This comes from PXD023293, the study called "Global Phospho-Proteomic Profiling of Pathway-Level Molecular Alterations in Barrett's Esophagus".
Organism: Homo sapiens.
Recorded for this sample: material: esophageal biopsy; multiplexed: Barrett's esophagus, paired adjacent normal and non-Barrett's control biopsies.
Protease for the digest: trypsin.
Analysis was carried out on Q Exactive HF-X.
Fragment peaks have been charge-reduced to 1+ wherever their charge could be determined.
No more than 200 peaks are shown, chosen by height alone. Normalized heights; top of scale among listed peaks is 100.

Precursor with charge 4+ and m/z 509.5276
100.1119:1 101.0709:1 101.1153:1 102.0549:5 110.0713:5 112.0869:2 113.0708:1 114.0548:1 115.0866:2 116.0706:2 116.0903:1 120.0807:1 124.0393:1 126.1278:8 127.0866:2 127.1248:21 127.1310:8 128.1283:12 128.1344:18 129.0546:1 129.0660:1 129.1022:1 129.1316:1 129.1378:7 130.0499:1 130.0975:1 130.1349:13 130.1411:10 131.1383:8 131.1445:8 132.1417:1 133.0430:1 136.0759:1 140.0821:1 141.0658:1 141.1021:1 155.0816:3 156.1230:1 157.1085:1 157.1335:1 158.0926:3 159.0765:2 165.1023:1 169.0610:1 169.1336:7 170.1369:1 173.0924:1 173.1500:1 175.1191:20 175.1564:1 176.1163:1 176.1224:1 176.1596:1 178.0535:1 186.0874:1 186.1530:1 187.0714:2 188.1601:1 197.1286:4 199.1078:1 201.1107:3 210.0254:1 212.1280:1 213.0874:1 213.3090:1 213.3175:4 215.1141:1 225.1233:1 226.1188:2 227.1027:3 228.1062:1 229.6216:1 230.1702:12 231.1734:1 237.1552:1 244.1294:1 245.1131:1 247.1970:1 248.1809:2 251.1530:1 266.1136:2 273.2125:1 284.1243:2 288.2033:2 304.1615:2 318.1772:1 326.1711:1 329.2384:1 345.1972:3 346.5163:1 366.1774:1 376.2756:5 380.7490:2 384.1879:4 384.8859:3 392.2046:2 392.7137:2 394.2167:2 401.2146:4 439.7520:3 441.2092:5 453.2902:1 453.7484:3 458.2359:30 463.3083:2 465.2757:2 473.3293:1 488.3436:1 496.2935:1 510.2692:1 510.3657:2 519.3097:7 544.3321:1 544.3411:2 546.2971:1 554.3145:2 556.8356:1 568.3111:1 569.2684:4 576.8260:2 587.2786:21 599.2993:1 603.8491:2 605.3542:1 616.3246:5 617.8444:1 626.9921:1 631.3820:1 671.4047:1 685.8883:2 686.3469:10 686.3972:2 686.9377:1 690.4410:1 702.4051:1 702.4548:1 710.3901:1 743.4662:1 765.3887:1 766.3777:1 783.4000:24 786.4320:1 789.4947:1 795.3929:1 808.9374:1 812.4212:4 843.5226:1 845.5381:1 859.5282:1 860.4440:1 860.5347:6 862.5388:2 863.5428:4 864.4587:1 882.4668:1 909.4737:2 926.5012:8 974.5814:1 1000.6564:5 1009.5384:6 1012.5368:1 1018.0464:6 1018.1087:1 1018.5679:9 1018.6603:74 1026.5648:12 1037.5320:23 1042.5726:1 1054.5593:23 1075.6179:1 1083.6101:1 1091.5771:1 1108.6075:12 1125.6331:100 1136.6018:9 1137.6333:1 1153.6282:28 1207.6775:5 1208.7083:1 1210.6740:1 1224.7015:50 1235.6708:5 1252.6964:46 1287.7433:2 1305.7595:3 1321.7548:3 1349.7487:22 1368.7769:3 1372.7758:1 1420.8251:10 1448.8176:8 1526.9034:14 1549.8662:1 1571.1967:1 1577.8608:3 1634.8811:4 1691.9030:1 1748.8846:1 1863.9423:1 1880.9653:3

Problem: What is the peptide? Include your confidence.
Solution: [TMT6plex]-DRDGRPQVVPVEGPER
Confidence: confident

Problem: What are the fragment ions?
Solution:
m/z 101.0709: imm. Q
m/z 102.0549: imm. E
m/z 112.0869: imm. R-NH3
m/z 126.1278: reporter
m/z 127.0866: GP-CO internal
m/z 127.1248: reporter
m/z 127.1310: reporter
m/z 128.1283: reporter
m/z 128.1344: reporter
m/z 129.1316: reporter
m/z 129.1378: reporter
m/z 130.1349: reporter
m/z 130.1411: reporter
m/z 131.1383: reporter
m/z 131.1445: reporter
m/z 132.1417: reporter iso1
m/z 155.0816: GP internal
m/z 157.1085: y1-H2O
m/z 158.0926: y1-NH3
m/z 159.0765: EG-CO internal
m/z 169.0610: EG-H2O internal
m/z 169.1336: VP-CO internal
m/z 170.1369: VP-CO internal iso1
m/z 175.1191: y1
m/z 176.1224: y1 iso1
m/z 187.0714: EG internal
m/z 197.1286: VP internal
m/z 199.1078: PE-CO internal
m/z 201.1107: y3++
m/z 226.1188: PQ internal
m/z 227.1027: PE internal
m/z 228.1062: PE internal iso1
m/z 229.6216: y4++
m/z 230.1702: cleaved tag
m/z 231.1734: cleaved tag iso1
m/z 251.1530: b2++
m/z 266.1136: EGP-H2O internal
m/z 284.1243: EGP internal
m/z 304.1615: y2
m/z 326.1711: PVE internal
m/z 345.1972: b1
m/z 384.1879: y3-NH3
m/z 392.2046: y7++
m/z 401.2146: y3
m/z 441.2092: y4-NH3
m/z 458.2359: y4
m/z 546.2971: y10-H2O++
m/z 568.3111: b8-H2O++
m/z 569.2684: y5-H2O
m/z 587.2786: y5
m/z 599.2993: b3-NH3
m/z 616.3246: b3
m/z 617.8444: b9-H2O++
m/z 686.3469: y6
m/z 710.3901: y13++
m/z 765.3887: y7-H2O
m/z 766.3777: y7-NH3
m/z 783.4000: y7
m/z 808.9374: b13-H2O++
m/z 812.4212: b5-NH3
m/z 864.4587: y8-H2O
m/z 882.4668: y8
m/z 909.4737: b6-NH3
m/z 926.5012: b6
m/z 1018.0464: parent++
m/z 1026.5648: a7
m/z 1037.5320: b7-NH3
m/z 1054.5593: b7
m/z 1091.5771: y10-H2O
m/z 1125.6331: a8
m/z 1136.6018: b8-NH3
m/z 1153.6282: b8
m/z 1224.7015: a9
m/z 1235.6708: b9-NH3
m/z 1252.6964: b9
m/z 1321.7548: a10
m/z 1349.7487: b10
m/z 1420.8251: a11
m/z 1448.8176: b11
m/z 1549.8662: a12
m/z 1577.8608: b12
m/z 1634.8811: b13

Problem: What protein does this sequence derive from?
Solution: Tenascin-X (TNXB, P22105), residues 1195 to 1210.